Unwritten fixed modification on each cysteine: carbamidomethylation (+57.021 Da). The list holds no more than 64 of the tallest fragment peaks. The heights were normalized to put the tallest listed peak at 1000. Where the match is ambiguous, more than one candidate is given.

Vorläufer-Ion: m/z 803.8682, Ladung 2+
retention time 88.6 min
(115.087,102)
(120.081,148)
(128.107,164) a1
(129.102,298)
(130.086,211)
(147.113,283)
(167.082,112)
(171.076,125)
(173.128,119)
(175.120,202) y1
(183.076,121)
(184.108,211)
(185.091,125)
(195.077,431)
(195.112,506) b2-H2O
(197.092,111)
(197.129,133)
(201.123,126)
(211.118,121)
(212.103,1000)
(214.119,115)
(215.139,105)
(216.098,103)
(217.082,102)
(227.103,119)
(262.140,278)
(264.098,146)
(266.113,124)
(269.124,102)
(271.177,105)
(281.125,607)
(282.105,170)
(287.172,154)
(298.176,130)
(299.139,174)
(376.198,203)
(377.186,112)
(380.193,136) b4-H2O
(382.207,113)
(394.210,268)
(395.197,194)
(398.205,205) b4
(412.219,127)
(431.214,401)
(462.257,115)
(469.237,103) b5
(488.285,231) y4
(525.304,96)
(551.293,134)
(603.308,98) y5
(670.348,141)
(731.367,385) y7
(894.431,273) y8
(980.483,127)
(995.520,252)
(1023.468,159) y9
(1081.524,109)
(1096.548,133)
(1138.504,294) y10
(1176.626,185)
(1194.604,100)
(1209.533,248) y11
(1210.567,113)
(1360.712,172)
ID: (ac)-IGGQADEYGADALER, leaning, 75%
Neutral mass: 1605.722 Da

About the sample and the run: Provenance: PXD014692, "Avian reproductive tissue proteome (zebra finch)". This one is from Taeniopygia guttata. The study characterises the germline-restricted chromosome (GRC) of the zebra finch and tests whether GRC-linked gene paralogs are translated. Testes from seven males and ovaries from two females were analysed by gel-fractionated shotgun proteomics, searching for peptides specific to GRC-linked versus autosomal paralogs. Experimental condition: run type: fraction series; extract: RIPA buffer protein extract, SDS-PAGE in-gel tryptic digest. The peptides come from proteins digested with trypsin. Mass spectrometer Q Exactive, fragmentation HCD.